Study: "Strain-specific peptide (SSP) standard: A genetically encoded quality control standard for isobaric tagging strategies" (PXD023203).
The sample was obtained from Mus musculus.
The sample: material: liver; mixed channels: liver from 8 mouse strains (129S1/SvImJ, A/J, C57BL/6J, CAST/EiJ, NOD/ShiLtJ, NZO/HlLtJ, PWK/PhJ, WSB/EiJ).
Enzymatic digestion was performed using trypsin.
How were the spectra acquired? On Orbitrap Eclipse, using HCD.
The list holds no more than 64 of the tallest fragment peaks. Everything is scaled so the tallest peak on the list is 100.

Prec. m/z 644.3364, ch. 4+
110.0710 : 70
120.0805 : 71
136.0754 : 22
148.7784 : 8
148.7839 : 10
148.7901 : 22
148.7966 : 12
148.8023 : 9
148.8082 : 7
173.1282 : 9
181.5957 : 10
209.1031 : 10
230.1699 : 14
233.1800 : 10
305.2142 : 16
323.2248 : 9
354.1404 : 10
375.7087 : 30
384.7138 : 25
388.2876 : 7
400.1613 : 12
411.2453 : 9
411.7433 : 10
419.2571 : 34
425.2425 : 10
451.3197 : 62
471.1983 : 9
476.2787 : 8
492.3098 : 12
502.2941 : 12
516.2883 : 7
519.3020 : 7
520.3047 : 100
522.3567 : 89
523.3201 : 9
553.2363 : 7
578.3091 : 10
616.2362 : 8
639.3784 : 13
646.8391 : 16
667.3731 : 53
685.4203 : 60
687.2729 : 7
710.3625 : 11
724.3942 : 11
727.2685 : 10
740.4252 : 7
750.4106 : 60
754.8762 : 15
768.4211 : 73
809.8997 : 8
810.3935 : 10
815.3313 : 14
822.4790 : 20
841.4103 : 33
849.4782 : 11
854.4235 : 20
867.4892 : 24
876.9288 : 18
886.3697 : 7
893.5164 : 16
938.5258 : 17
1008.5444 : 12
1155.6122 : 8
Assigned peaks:
451.3197 → y1
522.3567 → y2
685.4203 → y3
822.4790 → y4
411.7433 → y4++
893.5164 → y5
1008.5444 → y6
1155.6122 → y7
578.3091 → y7++
646.8391 → y8++
754.8762 → y10++
854.4235 → y12++
419.2571 → b1
520.3047 → b2
667.3731 → b3
768.4211 → b4
867.4892 → b5
938.5258 → b6
710.3625 → b10++
841.4103 → b12++
876.9288 → b13++
809.8997 → y11-H2O++
810.3935 → y11-NH3++
502.2941 → b2-H2O
750.4106 → b4-H2O
849.4782 → b5-H2O
492.3098 → a2
639.3784 → a3
740.4252 → a4
209.1031 → AH internal
354.1404 → SEH internal
400.1613 → HFD internal
471.1983 → HFDA internal
110.0710 → H immonium
120.0805 → F immonium
136.0754 → Y immonium
305.2142 → cleaved tag
What it could be: {"(+304.21)-NTFTVAQSEHFDAHYAK(+304.21)": "almost certain"}
Modified residues: a TMTpro tag on the N-terminus and a TMTpro tag on K17
Chemical formula: C104[13C]14H174N26[15N]4O34
Calculated monoisotopic mass: 2573.3160 Da
Bonds covered: 15 of 16
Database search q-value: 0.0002
Neutral mass: 2573.316 Da
Stretches of unproven order: S8-E9